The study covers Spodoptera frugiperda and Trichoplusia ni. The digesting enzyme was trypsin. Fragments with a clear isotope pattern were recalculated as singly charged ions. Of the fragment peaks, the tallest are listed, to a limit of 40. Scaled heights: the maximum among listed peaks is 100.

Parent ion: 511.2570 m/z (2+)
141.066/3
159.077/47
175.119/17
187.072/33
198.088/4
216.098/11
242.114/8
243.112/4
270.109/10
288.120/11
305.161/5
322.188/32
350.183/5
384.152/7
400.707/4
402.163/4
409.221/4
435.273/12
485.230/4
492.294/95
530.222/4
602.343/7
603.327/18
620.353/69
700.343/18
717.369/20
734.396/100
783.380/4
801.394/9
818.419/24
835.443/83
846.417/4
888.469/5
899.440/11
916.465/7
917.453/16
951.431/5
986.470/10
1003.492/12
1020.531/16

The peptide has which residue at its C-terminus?
Arginine, i.e. R.

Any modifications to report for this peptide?
None.

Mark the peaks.
734.396: y6, 492.294: y4, 835.443: y7, 620.353: y5, 159.077: a2, 187.072: b2, 322.188: y2, 818.419: y7-NH3, 717.369: y6-NH3, 603.327: y5-NH3, 175.119: y1, 435.273: y3, 288.120: b3, 216.098: internal TN, 270.109: b3-H2O, 384.152: b4-H2O, 888.469: y8-H2O, 305.161: y2-NH3, 409.221: y7-H2O^2, 243.112: internal NQ, 198.088: internal TN-H2O, 402.163: b4, 530.222: b5

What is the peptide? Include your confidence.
{"DATNQGLFR": 0.99}

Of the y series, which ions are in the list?
y1, y2, y3, y4, y5, y6 and y7.

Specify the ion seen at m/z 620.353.
Assignment for m/z 620.353: y5, i.e. the last 5 residues (QGLFR), charge 1+.

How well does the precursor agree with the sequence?
A theoretical m/z of 511.2567 puts the error at +0.6 ppm.